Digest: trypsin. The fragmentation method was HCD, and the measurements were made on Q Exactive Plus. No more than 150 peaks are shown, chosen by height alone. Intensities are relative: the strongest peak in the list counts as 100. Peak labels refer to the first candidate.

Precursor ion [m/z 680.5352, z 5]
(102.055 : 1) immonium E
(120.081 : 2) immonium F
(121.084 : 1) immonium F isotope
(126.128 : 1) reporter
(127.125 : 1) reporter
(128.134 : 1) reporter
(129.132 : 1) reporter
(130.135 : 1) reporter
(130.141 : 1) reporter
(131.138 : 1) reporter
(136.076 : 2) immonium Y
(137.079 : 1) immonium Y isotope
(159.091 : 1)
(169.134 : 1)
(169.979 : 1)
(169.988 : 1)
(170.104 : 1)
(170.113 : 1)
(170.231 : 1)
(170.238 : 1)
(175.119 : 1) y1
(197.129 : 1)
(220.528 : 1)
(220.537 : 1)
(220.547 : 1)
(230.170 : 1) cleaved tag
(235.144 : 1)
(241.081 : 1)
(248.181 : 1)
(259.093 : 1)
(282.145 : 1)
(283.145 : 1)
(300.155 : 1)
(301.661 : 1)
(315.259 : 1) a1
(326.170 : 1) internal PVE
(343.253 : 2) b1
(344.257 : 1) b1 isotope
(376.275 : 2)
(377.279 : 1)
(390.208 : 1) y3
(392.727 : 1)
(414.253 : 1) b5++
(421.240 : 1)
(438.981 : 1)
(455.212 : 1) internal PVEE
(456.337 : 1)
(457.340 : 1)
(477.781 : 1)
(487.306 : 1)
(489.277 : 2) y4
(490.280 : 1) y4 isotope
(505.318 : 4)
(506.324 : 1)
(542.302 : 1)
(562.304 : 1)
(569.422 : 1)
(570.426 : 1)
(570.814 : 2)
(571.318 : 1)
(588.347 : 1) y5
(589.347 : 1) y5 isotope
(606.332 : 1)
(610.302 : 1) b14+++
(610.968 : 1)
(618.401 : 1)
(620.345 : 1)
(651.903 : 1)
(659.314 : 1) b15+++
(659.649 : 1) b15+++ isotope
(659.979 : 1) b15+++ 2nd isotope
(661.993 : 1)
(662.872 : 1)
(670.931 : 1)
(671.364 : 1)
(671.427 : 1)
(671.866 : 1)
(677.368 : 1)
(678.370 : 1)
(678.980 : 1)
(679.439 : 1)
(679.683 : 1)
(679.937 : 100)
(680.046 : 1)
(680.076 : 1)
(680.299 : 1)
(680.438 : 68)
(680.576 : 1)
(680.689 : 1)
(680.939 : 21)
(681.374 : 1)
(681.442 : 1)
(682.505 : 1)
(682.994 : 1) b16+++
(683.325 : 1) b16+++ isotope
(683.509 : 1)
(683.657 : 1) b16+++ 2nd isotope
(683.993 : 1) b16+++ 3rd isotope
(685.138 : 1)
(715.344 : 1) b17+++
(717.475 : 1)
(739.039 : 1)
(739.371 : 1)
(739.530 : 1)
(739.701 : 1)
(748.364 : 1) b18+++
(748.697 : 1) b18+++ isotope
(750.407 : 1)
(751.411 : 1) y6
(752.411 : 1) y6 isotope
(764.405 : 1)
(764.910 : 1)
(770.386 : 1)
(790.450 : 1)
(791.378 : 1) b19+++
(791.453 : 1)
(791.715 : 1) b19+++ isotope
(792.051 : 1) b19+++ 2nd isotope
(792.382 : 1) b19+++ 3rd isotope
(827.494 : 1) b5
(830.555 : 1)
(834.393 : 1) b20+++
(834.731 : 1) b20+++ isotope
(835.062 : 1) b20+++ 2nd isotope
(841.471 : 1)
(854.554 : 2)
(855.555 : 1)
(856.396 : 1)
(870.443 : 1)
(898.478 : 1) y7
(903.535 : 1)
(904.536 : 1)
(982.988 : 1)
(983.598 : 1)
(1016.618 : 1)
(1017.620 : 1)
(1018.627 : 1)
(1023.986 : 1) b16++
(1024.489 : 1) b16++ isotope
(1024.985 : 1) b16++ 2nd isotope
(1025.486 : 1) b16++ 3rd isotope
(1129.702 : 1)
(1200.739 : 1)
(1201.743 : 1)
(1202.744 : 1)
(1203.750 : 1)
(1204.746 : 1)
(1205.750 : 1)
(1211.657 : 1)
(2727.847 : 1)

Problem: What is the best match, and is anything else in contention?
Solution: [TMT6plex]-LVFTHPFEAGHTM[Oxidation]DM[Oxidation]APVEEFYVVSQR, probability 99%
Probably mixed in: [TMT6plex]-IILLGDEK[TMT6plex] (2+), giving 376.275 y1, 456.337 b2, 505.318 y2, 569.422 b3, 620.345 y3, 677.368 y4, 682.505 b4, 739.530 b5, 790.450 y5, 854.554 b6, 903.535 y6, 983.598 b7, 1016.618 y7